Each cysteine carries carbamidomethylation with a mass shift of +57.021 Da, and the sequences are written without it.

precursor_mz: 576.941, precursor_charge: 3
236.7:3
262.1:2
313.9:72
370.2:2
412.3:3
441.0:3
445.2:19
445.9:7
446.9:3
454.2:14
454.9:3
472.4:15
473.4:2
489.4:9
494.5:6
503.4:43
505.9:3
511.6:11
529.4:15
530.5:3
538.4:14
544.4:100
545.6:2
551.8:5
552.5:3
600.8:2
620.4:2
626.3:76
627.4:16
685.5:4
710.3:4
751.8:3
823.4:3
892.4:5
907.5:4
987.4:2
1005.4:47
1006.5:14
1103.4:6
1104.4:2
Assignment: LLRS[+79.9663]SADS[+79.9663]LPGPISR, probability 50%; alternatively LLRSS[+79.9663]ADS[+79.9663]LPGPISR, probability 45%; alternatively LLRS[+79.9663]S[+79.9663]ADSLPGPISR, probability 5%
Source protein: Nuclear receptor coactivator 5 (Ncoa5, Q91W39)
Protein positions: 374-388
Matched peaks (first sequence):
y2 262.1
y4 472.4
y4 2+ 236.7
y5 529.4
y6 626.3
y6 2+ 313.9
y7 2+ 370.2
y9 2+ 511.6
y13 2+ 751.8
b7 823.4
b7 2+ 412.3
b9 1103.4
b10 2+ 600.8
b8-H3PO4 892.4
b9-H3PO4 1005.4
b9-H3PO4 2+ 503.4
b10-H3PO4 2+ 551.8
b13-H3PO4 2+ 685.5
y8 2+ or y4-H2O 454.2
parent-H3PO4 3+ 544.4
y4 isotope 473.4
y5 isotope 530.5
y6 isotope 627.4
b9-H3PO4 isotope 1006.5
b9 isotope 1104.4

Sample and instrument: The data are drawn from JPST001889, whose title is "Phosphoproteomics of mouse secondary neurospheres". The sample derives from Mus musculus. The study asks whether chitinase-like protein 3 (CHIL3), secreted by endothelial colony-forming cells, acts as a niche factor for neural stem cells. Mouse secondary neurospheres were cultured with recombinant CHIL3 or with control medium plus FGF-2 and EGF for 3 or 7 days, and their phosphoproteomes were compared by label-free nanoLC-MS/MS. The sample: material: secondary neurospheres (neural stem cells). Proteins were proteolysed with trypsin. The experiment used LTQ Orbitrap as its mass spectrometer. Expect fragment mass errors of up to 0.5 m/z.